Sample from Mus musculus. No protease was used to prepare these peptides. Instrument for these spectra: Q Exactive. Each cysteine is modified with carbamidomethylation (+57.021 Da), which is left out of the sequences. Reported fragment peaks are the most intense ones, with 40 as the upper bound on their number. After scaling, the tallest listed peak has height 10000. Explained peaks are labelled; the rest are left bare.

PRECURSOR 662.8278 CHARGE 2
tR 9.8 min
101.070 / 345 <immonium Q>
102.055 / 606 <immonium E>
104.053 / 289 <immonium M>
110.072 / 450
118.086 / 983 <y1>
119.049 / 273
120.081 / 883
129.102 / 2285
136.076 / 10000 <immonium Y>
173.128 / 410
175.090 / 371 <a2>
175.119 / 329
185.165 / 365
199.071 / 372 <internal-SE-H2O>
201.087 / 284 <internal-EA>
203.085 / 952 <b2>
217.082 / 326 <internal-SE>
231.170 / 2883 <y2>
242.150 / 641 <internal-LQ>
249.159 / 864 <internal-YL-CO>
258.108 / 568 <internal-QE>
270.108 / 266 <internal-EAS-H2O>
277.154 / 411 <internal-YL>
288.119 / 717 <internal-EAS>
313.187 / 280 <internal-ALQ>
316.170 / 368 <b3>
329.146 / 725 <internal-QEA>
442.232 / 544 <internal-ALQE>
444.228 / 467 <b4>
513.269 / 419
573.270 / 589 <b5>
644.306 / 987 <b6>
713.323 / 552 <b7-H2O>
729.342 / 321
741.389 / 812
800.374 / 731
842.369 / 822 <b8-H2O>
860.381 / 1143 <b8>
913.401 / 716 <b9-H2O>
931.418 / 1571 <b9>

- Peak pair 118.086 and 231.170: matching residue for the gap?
  The difference is 113.084, which corresponds to leucine or isoleucine (L/I), residue mass 113.084.

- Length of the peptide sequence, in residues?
  Its length is 12 residues.

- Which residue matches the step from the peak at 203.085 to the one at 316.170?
  Gap of 113.085 observed, consistent with residue mass 113.084 for leucine or isoleucine (L/I).

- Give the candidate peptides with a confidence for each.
  MALQEASEAYLV
Assignment confidence: 99%

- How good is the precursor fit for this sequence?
  Against the calculated m/z of 662.8263, the error is +2.3 ppm.

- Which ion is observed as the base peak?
  The annotation at m/z 136.076 is immonium Y, which stands for the immonium ion of tyrosine.

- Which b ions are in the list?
  b2, b3, b4, b5, b6, b8 and b9.

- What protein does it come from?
  Histone H3.2 (H3c2, P84228), residues 91 to 102 (other genes whose proteins hold it: 2).